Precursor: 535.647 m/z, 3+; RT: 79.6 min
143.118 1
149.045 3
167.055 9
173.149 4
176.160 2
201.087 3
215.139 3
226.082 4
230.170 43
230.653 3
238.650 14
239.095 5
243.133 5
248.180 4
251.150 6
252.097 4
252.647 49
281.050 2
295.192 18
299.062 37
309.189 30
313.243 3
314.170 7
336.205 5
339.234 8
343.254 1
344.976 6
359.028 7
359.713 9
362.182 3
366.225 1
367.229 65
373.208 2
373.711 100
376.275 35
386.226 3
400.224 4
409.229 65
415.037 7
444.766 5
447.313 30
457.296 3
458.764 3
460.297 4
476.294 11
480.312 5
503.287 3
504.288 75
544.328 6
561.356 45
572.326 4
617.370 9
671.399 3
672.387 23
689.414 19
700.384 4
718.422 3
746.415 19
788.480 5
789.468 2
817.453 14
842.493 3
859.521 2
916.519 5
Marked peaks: 376.28 is y1, 447.31 is y2, 561.36 is y3, 689.41 is y4, 788.48 is y5, 859.52 is y6, 367.23 is b1, 504.29 is b2, 252.65 is b2^2, 617.37 is b3, 309.19 is b3^2, 746.42 is b4, 373.71 is b4^2, 817.45 is b5, 409.23 is b5^2, 916.52 is b6, 458.76 is b6^2, 544.33 is y3-17, 671.40 is y4-18, 672.39 is y4-17, 842.49 is y6-17, 400.22 is b5-18^2, 339.23 is a1, 476.29 is a2, 718.42 is a4, 201.09 is int EA, 215.14 is int LE-28, 243.13 is int LE, 251.15 is int HL, 314.17 is int LEA, 230.17 is intact tag
Best match: [TMT6plex]-HHLEAVQNAK[TMT6plex] (99%)
Share of listed intensity explained: 79%; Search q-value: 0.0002; Observed mass: 1603.919 Da; Residues the ladder does not order: none

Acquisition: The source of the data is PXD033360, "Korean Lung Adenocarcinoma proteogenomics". Sample source (organism): Homo sapiens. Conditions of this sample: material: lung tissue; clinical group: never-smoker lung adenocarcinoma without EGFR or ALK alteration; extract: tryptic peptides, high-pH reversed-phase fraction, global proteome; fraction: 17. The enzyme used for digestion was trypsin. Note that the data were acquired on Q Exactive with HCD fragmentation.